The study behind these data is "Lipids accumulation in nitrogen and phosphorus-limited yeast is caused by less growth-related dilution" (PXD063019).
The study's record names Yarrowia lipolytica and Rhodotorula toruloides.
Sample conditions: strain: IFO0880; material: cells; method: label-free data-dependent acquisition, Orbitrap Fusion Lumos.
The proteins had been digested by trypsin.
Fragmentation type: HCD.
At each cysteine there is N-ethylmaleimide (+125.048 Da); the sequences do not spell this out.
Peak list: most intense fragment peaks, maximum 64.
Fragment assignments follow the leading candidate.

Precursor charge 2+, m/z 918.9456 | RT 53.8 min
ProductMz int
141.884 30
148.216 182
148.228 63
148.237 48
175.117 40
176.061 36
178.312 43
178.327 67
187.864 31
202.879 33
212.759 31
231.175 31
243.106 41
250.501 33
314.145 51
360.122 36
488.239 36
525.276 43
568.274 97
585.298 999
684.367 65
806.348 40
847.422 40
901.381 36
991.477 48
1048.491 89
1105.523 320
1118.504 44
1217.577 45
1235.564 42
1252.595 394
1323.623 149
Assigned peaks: 175.117 -> y1, 488.239 -> y4, 684.367 -> y6, 847.422 -> y7, 991.477 -> y9, 1048.491 -> y10, 1105.523 -> y11, 1323.623 -> y13, 585.298 -> b6, 1252.595 -> b13, 568.274 -> b6-NH3, 1235.564 -> b13-NH3, 243.106 -> int(NQ), 314.145 -> int(NQA)
Possible identities:
  SALNQAFGGGSYVPPSER [very high, 99%]
Monoisotopic mass: 1835.8802 Da
Precursor error: -1.9 ppm
Matched intensity: 73%
Stretches of unproven order: S1-Q5, G10-S11, P15-E17